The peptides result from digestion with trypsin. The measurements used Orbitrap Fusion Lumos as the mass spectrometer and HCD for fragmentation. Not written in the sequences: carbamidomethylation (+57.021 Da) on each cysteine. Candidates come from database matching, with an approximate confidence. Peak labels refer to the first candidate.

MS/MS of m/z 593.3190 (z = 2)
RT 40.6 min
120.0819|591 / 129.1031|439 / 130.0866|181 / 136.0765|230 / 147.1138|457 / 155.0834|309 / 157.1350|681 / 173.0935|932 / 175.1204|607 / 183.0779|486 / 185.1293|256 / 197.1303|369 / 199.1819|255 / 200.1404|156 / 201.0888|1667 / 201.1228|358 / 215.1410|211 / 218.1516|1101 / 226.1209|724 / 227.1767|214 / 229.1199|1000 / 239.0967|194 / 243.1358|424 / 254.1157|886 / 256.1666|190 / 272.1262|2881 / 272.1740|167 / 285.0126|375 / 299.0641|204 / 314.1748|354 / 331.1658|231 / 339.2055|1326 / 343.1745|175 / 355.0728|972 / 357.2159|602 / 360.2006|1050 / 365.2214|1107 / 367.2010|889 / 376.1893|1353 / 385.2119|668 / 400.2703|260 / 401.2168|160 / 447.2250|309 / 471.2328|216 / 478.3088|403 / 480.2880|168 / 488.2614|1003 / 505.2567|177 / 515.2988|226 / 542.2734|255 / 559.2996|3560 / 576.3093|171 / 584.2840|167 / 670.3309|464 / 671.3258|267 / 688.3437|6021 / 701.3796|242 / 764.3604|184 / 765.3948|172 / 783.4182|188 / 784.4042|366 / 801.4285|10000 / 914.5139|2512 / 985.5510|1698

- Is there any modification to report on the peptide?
  No modifications to list.

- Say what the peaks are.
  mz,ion
175.1204,y1 +R
360.2006,y3 +GQ
488.2614,y4 +Q
559.2996,y5 +A
688.3437,y6 +E
801.4285,y7 +L
401.2168,y7²⁺
914.5139,y8 +I
985.5510,y9 +A
201.0888,b2 +EA
272.1262,b3 +A
385.2119,b4 +I
343.1745,y3-NH3
471.2328,y4-NH3
542.2734,y5-NH3
670.3309,y6-H2O
783.4182,y7-H2O
784.4042,y7-NH3
183.0779,b2-H2O
254.1157,b3-H2O
367.2010,b4-H2O
480.2880,b5-H2O
173.0935,a2
357.2159,a4
157.1350,int(AI-CO)
185.1293,int(AI)
199.1819,int(IL-CO)
215.1410,int(LE-CO)
227.1767,int(IL)
243.1358,int(LE)
256.1666,int(AAI)
314.1748,int(LEA)

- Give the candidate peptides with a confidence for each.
  - EAAILEAQGQR | 0.99